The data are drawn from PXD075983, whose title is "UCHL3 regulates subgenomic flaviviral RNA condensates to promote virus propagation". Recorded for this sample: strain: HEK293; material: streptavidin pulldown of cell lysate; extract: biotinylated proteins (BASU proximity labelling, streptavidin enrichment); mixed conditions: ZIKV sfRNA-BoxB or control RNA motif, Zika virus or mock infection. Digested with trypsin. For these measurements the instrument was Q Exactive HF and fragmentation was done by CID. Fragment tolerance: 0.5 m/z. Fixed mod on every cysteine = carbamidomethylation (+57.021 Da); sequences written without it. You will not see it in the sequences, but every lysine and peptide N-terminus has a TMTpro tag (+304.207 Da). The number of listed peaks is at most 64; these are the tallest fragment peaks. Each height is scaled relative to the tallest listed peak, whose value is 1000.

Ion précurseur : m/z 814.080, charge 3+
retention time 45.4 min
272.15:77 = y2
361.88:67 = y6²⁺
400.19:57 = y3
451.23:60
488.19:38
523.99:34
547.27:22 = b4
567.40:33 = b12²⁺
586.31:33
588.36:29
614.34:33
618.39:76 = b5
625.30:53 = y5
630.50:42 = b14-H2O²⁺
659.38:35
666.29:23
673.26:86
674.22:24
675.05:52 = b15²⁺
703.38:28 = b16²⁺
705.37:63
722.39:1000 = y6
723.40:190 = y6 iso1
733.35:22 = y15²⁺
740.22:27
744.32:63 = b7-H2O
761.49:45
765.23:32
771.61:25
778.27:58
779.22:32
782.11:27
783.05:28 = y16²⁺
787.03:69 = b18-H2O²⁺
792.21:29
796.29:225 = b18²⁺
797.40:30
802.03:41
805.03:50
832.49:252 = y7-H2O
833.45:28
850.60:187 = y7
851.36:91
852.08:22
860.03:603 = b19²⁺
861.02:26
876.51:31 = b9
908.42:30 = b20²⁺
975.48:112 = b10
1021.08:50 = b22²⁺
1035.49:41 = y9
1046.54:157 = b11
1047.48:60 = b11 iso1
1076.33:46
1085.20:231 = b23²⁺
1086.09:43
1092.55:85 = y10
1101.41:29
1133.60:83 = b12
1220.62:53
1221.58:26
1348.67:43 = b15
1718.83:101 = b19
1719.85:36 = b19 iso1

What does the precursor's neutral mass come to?
2439.218 Da, found by subtracting 1.00728 from the m/z and multiplying the difference by 3.

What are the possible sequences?
GGGAASGGGVASSGAGGQQPPQQPR
Assignment confidence: 0.99
Other contenders: n/a

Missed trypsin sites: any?
No missed sites.

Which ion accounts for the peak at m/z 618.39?
That peak, m/z 618.39, is b5: the first 5 residues (GGGAA), charge 1+.